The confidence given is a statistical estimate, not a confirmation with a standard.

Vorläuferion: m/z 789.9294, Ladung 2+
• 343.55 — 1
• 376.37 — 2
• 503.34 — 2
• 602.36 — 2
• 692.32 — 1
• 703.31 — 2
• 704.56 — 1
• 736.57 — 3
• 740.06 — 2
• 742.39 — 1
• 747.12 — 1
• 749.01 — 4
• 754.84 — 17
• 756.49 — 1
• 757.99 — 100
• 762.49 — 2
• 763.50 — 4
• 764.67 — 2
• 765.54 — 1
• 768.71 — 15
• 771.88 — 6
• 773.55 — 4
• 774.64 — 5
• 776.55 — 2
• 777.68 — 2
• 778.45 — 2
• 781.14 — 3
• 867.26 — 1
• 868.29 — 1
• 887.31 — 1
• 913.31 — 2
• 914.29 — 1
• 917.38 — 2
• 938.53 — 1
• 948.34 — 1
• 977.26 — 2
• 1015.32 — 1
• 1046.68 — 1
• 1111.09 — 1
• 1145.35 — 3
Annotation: b5 = 774.64; prec-H2O 2+ = 781.14
Suggested sequence: [TMT6plex]-SWVTALQLM[Oxidation]ER [good]
Elemental formula: C67[13C]4H116N17[15N]O20S; Calculated mass: 1577.8439 Da; Matched intensity: 4%; Bond coverage: 1 of 10; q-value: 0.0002; From protein: Alpha-mannosidase 2C1 (MAN2C1, Q9NTJ4)

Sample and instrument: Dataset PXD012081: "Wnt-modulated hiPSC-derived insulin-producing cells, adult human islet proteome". Source species: Homo sapiens. The sample: run type: fraction series; material: hiPSC-derived pancreatic endocrine cells and adult pancreatic islets (mixed in TMT pool); extract: basic pH reversed-phase peptide fraction. Cleaved with trypsin. Instrument: Orbitrap Fusion; fragmentation: CID. MS2 resolution: low (0.5 m/z tolerance).